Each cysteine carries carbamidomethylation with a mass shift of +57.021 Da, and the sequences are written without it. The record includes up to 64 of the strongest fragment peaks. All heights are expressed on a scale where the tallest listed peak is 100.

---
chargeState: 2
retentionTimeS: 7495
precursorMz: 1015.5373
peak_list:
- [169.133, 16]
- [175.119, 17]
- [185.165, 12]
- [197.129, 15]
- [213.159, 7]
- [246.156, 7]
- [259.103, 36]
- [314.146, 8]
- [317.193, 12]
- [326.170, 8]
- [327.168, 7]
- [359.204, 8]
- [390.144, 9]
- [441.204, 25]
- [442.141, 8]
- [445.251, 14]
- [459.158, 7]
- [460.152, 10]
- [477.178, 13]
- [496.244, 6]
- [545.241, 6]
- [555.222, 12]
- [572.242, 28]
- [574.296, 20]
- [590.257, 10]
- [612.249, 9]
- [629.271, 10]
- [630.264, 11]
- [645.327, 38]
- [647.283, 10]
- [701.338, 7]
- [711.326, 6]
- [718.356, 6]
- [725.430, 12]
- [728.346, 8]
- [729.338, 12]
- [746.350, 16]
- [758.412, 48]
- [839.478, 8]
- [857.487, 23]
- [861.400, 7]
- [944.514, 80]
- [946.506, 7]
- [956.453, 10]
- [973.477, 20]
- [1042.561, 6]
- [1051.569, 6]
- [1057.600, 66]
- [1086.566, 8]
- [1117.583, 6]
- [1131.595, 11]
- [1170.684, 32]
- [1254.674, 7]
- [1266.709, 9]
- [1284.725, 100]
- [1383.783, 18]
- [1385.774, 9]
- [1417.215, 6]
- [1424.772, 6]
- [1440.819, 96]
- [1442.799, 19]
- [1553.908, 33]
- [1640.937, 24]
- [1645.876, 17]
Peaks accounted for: y1 +R at 175.119, y2 +A at 246.156, y3 +A at 317.193, y4 +Q at 445.251, y5 +E at 574.296, y6 +A at 645.327, y7 +L at 758.412, y8 +V at 857.487, y9 +S at 944.514, y10 +L at 1057.600, y11 +L at 1170.684, y12 +N at 1284.725, y13 +V at 1383.783, y14 +G at 1440.819, y15 +L at 1553.908, y16 +S at 1640.937, b3 +SGN at 259.103, b4 +M at 390.144, b5 +S at 477.178, b6 +L at 590.257, b7 +G at 647.283, b8 +V at 746.350, b10 +NL at 973.477, b11 +L at 1086.566, y8-H2O at 839.478, y12-H2O at 1266.709, b5-NH3 at 460.152, b6-H2O at 572.242, b7-H2O at 629.271, b7-NH3 at 630.264, b8-H2O at 728.346, b10-NH3 at 956.453, a8 at 718.356, internal VL-CO at 185.165, internal VL at 213.159
Peptide: SGNMSLGVNLLSVLAEQAAR
Confidence: secure
Calculated mass: 2029.0626 Da | Bonds covered: 17 of 19 | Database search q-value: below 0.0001 | Measured neutral mass: 2029.060 Da

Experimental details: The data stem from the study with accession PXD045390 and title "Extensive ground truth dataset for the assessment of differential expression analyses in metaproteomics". Peptides were produced with trypsin as the protease. Setup: Orbitrap Exploris 480, HCD.